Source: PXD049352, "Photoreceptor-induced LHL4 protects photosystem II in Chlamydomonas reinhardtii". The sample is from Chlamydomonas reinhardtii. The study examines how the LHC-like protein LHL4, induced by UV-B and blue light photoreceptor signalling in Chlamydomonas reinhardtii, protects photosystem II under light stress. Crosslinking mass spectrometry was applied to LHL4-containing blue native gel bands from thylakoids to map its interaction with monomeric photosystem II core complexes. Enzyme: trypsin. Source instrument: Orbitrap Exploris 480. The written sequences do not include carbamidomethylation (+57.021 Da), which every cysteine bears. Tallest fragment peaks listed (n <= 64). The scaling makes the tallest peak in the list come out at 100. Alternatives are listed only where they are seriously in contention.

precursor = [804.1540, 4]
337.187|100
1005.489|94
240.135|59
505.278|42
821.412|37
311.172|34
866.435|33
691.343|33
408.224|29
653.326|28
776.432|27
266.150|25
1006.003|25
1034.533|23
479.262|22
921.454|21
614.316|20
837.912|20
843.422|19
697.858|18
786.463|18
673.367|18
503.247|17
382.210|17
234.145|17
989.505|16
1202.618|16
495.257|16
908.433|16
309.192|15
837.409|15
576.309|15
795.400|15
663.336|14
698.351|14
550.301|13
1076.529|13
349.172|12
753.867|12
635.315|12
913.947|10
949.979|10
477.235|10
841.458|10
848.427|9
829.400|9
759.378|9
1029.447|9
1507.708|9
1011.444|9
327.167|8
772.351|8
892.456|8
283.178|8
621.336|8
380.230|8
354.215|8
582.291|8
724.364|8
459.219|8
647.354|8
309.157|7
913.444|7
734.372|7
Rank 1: no peptide assigned